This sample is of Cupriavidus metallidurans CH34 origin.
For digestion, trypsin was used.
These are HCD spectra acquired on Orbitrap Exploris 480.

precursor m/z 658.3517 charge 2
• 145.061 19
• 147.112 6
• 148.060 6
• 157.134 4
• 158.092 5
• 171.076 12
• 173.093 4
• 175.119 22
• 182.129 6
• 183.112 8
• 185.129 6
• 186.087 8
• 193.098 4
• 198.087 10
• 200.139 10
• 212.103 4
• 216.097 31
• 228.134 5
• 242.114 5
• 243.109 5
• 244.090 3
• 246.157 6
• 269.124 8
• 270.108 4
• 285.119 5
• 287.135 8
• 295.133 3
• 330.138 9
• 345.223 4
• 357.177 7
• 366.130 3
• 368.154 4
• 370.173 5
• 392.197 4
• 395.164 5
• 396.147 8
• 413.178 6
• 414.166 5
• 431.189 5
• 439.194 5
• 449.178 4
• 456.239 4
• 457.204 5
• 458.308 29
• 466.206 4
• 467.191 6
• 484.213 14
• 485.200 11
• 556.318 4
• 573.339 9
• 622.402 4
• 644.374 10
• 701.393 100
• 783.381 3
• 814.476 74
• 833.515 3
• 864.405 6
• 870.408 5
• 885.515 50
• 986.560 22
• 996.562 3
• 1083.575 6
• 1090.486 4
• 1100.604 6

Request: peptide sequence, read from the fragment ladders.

The precursor, m/z 658.3517 with charge state 2+, has neutral mass 1314.689 Da.

Series: y; read from: C-terminus; start: water plus a proton (19.018):
y1 175.119: +156.101 = R
y2 246.157: +71.038 = A
y3 345.223: +99.066 = V
y4 458.308: +113.085 = L/I
y5 573.339: +115.031 = D
y6 644.374: +71.035 = A
y7 701.393: +57.019 = G
y8 814.476: +113.083 = L/I
y9 885.515: +71.039 = A
y10 986.560: +101.045 = T
y11 1100.604: +114.044 = N
How far from the last y ion to MH+? 215.09 = perhaps N + T, or Q + S (order unknown)

b series, N-terminal end first, starting from the mass of a proton (1.007):
b2 145.061: +144.054 = perhaps G + S (order unknown)
b3 216.097: +71.036 = A
b4 330.138: +114.041 = N
b5 431.189: +101.051 = T

Together the steps give <gap 144.054>ANTALGADLVAR, with each open stretch written as its mass. Each L may be isoleucine.

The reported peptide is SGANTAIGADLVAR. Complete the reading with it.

The gap of 144.054 is SG, calculated 144.053.
Total: 1314.689 Da calculated, 1314.689 Da from the precursor.

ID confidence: 0.99
What each peak is: y1 at 175.119 | y2 at 246.157 | y3 at 345.223 | y4 at 458.308 | y5 at 573.339 | y6 at 644.374 | y7 at 701.393 | y8 at 814.476 | y9 at 885.515 | y10 at 986.560 | y11 at 1100.604 | b2 at 145.061 | b3 at 216.097 | b4 at 330.138 | b5 at 431.189 | y1-NH3 at 158.092 | y11-NH3 at 1083.575 | b3-H2O at 198.087 | b5-H2O at 413.178 | b5-NH3 at 414.166 | b6-H2O at 484.213 | b6-NH3 at 485.200 | internal-AI-CO at 157.134 | internal-TA at 173.093 | internal-AI at 185.129 | internal-AN at 186.087 | internal-GAN at 243.109 | internal-GAD at 244.090 | internal-ANT-H2O at 269.124 | internal-ANT at 287.135 | internal-IGAD at 357.177